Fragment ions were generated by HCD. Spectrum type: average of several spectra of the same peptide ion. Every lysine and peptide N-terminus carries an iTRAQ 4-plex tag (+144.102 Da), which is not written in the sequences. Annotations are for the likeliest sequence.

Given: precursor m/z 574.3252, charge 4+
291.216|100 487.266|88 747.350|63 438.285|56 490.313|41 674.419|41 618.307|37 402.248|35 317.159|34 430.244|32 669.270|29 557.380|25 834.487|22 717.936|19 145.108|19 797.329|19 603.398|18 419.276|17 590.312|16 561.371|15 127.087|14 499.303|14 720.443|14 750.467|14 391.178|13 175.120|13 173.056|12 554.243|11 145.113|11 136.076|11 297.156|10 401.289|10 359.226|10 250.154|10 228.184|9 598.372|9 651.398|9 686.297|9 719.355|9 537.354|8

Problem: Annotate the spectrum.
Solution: 291.216: y1 +K, 419.276: y2 +Q, 490.313: y3 +A, 603.398: y4 +L, 750.467: y5 +F, 561.371: y7++ +KV, 674.419: y9++ +PE, 717.936: y10++ +S, 317.159: b2 +GD, 430.244: b3 +L, 487.266: b4 +G, 618.307: b5 +M, 747.350: b6 +E, 402.248: a3, 590.312: a5, 719.355: a6, 499.303: int. PEK, 598.372: int. PEKV, 145.108: intact tag

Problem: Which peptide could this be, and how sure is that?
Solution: {"GDLGMEISPEKVFLAQK": 0.99}